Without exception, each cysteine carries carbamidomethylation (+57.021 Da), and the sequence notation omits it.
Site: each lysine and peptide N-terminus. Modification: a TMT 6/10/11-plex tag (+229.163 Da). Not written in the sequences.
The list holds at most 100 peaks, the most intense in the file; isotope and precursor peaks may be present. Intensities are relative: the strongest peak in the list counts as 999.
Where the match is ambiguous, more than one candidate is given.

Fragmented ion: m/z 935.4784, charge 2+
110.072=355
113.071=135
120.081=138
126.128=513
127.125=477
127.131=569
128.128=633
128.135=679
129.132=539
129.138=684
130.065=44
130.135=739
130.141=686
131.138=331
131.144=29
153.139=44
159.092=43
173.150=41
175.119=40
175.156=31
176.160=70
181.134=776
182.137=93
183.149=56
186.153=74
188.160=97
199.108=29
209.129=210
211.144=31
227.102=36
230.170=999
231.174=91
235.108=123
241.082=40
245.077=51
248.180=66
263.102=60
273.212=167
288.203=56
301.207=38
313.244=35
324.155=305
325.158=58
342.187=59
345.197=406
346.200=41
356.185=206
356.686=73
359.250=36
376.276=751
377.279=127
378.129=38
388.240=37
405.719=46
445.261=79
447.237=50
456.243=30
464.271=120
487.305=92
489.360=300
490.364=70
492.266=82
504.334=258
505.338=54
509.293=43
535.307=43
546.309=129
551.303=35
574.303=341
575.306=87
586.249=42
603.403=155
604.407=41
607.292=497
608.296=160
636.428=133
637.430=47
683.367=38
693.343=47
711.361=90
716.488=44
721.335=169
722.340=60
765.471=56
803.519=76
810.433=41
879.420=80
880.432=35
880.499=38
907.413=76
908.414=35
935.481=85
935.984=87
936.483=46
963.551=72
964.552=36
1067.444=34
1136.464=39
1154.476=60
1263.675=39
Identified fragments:
| m/z | ion |
|---|---|
| 376.276 | y1 +K |
| 504.334 | y2 +Q |
| 603.403 | y3 +V |
| 716.488 | y4 +L |
| 803.519 | y5 +S |
| 963.551 | y6 +C |
| 1263.675 | y8 +NW |
| 345.197 | b1 +D |
| 492.266 | b2 +F |
| 607.292 | b3 +D |
| 721.335 | b4 +N |
| 907.413 | b5 +W |
| 1067.444 | b6 +C |
| 1154.476 | b7 +S |
| 359.250 | y1-17 |
| 487.305 | y2-17 |
| 1136.464 | b7-18 |
| 464.271 | a2 |
| 693.343 | a4 |
| 879.420 | a5 |
| 935.481 | parent(2+) |
| 120.081 | F immonium |
| 159.092 | W immonium |
| 230.170 | tag ion |
| 126.128 | tag reporter |
| 127.125 | tag reporter |
| 127.131 | tag reporter |
| 128.128 | tag reporter |
| 128.135 | tag reporter |
| 129.132 | tag reporter |
| 129.138 | tag reporter |
| 130.135 | tag reporter |
| 130.141 | tag reporter |
| 131.138 | tag reporter |
| 131.144 | tag reporter |
| 231.174 | tag ion iso1 |
| 346.200 | b1 iso1 |
| 377.279 | y1 iso1 |
| 505.338 | y2 iso1 |
| 604.407 | y3 iso1 |
| 608.296 | b3 iso1 |
| 722.340 | b4 iso1 |
| 908.414 | b5 iso1 |
| 935.984 | parent(2+) iso1 |
| 936.483 | parent(2+) iso2 |
| 964.552 | y6 iso1 |
Proposed sequence: DFDNWCSLVQK
Probability: 90%
Calculated monoisotopic mass: 1868.9497 Da
Share of listed intensity explained: 67%
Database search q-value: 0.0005
Observed mass: 1868.942 Da
Residues the ladder does not order: none

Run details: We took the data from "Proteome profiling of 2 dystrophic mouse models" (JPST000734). Sampled organism(s): Mus musculus. The enzyme used for digestion was trypsin. Run on Q Exactive, fragmented with HCD.